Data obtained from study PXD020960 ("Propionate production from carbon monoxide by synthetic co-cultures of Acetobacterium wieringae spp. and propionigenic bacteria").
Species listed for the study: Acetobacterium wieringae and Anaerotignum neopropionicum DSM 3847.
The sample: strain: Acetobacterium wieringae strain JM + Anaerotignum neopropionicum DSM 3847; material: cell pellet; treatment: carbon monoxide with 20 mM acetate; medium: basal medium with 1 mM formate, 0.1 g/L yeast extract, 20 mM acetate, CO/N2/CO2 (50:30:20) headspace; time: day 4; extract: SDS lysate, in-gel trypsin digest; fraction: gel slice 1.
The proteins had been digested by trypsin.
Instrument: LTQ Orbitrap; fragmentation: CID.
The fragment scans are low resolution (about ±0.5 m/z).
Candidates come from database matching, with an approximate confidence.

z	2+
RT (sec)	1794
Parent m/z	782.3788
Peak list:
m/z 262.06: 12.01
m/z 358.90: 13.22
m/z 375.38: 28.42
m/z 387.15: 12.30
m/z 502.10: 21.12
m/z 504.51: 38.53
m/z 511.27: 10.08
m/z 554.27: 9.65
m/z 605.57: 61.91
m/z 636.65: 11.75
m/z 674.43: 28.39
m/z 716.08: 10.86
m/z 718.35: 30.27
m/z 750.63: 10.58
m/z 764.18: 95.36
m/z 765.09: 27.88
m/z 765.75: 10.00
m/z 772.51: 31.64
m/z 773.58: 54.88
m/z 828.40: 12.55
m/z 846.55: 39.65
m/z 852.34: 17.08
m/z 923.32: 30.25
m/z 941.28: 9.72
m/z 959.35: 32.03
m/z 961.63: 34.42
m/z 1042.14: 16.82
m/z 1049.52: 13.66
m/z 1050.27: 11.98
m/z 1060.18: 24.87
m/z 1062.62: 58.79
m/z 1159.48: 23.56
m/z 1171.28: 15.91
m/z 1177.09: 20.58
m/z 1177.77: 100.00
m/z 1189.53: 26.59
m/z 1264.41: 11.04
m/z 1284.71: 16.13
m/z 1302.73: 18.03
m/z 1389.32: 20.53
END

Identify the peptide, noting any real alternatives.
DTGLDTDQLTELSR
Estimated probability: 0.99

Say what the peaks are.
{"y2": 262.06, "y3": 375.38, "y4": 504.51, "y5": 605.57, "y7": 846.55, "y8": 961.63, "y9": 1062.62, "y10": 1177.77, "y12(2+)": 674.43, "b4": 387.15, "b5": 502.10, "b9": 959.35, "b11": 1189.53, "b12": 1302.73, "y13-H2O(2+)": 716.08, "b8-H2O": 828.40, "b12-H2O": 1284.71, "b7 or y6": 718.35, "p-H2O(2+)": 773.58}